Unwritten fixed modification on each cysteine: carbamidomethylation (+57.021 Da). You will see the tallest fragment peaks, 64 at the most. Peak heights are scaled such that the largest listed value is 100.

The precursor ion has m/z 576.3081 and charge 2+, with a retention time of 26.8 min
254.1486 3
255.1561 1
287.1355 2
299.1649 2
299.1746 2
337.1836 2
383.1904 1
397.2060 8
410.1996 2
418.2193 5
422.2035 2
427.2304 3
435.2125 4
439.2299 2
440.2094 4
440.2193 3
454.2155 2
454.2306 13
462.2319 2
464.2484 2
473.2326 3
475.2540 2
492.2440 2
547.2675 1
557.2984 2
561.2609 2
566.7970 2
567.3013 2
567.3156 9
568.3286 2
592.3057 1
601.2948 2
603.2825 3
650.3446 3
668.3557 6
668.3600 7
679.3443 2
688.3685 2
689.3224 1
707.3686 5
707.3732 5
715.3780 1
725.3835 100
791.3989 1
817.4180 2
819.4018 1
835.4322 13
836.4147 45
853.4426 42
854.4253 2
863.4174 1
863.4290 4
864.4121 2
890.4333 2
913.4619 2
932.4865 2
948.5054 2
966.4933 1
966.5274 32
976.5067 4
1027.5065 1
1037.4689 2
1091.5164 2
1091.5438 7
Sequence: ANIQGTLGYSK
Probability correct: 99%
Modified residues: none
Mass error: +3.0 ppm
Backbone bonds with an ion: 7 of 10
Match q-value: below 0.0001
Species: Chryseobacterium nematophagum
Precursor neutral mass: 1150.602 Da
Ion assignments:
254.1486 3 none
255.1561 1 none
287.1355 2 internal QGT
299.1649 2 none
299.1746 2 b3
337.1836 2 none
383.1904 1 none
397.2060 8 y3
410.1996 2 b4-NH3
418.2193 5 y8-H2O++
422.2035 2 none
427.2304 3 b4
435.2125 4 none
439.2299 2 none
440.2094 4 none
440.2193 3 none
454.2155 2 none
454.2306 13 y4
462.2319 2 none
464.2484 2 none
473.2326 3 none
475.2540 2 y9-NH3++
492.2440 2 none
547.2675 1 none
557.2984 2 none
561.2609 2 none
566.7970 2 none
567.3013 2 prec-H2O++
567.3156 9 y5
568.3286 2 none
592.3057 1 none
601.2948 2 none
603.2825 3 none
650.3446 3 none
668.3557 6 none
668.3600 7 y6
679.3443 2 none
688.3685 2 none
689.3224 1 none
707.3686 5 none
707.3732 5 y7-H2O
715.3780 1 none
725.3835 100 y7
791.3989 1 none
817.4180 2 none
819.4018 1 none
835.4322 13 y8-H2O
836.4147 45 y8-NH3
853.4426 42 y8
854.4253 2 none
863.4174 1 none
863.4290 4 none
864.4121 2 none
890.4333 2 none
913.4619 2 none
932.4865 2 none
948.5054 2 none
966.4933 1 none
966.5274 32 y9
976.5067 4 none
1027.5065 1 none
1037.4689 2 none
1091.5164 2 none
1091.5438 7 none

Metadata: The sample derives from Chryseobacterium nematophagum. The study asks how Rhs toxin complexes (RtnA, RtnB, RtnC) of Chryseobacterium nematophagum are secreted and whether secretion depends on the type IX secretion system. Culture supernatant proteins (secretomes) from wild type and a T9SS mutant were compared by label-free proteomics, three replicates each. The sample: material: culture supernatant (secreted proteins); genotype: wild type; time: overnight culture; extract: TCA precipitation. Proteolysis: trypsin. Analysis was carried out on timsTOF HT.